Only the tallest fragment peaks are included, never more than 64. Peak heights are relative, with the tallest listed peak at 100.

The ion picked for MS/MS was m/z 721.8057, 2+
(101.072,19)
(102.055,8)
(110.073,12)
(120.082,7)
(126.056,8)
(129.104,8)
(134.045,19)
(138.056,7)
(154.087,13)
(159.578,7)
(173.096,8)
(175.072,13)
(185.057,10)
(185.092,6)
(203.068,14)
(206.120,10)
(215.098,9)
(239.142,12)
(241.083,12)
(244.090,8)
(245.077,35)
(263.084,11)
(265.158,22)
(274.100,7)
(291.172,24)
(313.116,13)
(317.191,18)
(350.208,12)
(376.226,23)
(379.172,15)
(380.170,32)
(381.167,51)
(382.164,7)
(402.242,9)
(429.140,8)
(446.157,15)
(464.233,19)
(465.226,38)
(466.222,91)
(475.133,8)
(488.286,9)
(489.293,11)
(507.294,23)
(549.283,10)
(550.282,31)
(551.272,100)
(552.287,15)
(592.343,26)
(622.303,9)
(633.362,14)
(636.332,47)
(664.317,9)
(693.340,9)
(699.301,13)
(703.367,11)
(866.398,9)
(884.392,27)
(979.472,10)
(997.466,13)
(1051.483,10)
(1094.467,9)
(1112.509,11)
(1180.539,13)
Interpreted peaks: 101.07 (immonium Q), 102.06 (immonium E), 110.07 (immonium H), 134.05 (y1), 175.07 (a2), 185.06 (b2-18), 203.07 (b2), 245.08 (y2-18), 263.08 (y2), 313.12 (b3-18), 380.17 (internal GQHG), 446.16 (b4), 699.30 (y6), 884.39 (y8), 979.47 (y9-18), 997.47 (y9), 1051.48 (b10), 1094.47 (y10-18), 1112.51 (y10), 1180.54 (b11)
Candidate sequences: {"DSQDLGQHGLEED": "99%"}
Modifications: none; Elemental formula: C57H87N17O27; Precursor mass error: +0.8 ppm; Explained intensity: 28%; Cleavages seen: 8 of 12; Protein: Serglycin (SRGN, P10124); Protein's organism: Homo sapiens; Order not shown by the fragments: D1-S2, G6-Q7, H8-L10

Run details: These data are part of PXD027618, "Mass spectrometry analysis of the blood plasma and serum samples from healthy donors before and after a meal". Source species: Homo sapiens. Which protease was used? None; the peptides were measured undigested. MS instrument: Q Exactive HF.